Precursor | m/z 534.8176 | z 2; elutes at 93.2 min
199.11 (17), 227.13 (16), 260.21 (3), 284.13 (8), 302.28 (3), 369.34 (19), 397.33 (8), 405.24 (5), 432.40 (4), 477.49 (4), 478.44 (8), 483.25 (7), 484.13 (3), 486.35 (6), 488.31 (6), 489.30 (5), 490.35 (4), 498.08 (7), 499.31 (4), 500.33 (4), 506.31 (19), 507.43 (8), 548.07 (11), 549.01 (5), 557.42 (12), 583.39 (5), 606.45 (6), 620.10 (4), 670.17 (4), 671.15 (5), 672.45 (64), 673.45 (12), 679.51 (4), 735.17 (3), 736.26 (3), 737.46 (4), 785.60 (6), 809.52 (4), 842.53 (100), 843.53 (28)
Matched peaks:
* 260.21 = y2
* 486.35 = y4
* 557.42 = y5
* 672.45 = y6
* 785.60 = y7
* 842.53 = y8
* 478.44 = y9++
* 227.13 = b2
* 284.13 = b3
* 397.33 = b4
* 583.39 = b6
* 809.52 = b8
* 199.11 = a2
* 369.34 = a4
* 673.45 = y6 M+1
* 843.53 = y8 M+1
Interpretation: LLGIDAPELK, 99%
Modifications: none | Bond coverage: 7 of 9 | Observed mass: 1067.621 Da | Order taken from the database: P7-E8, L9-K10

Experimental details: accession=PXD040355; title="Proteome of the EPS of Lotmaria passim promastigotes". Sample conditions: organism: Lotmaria passim; material: extracellular polymeric substances with extracellular vesicles from promastigotes; time: late-log phase; extract: 100,000 x g ultracentrifugation pellet, in-gel trypsin digest. The protease here was trypsin. Data were collected with CID fragmentation on LTQ Orbitrap Velos. Fragment masses are of low resolution, good to about 0.5 m/z.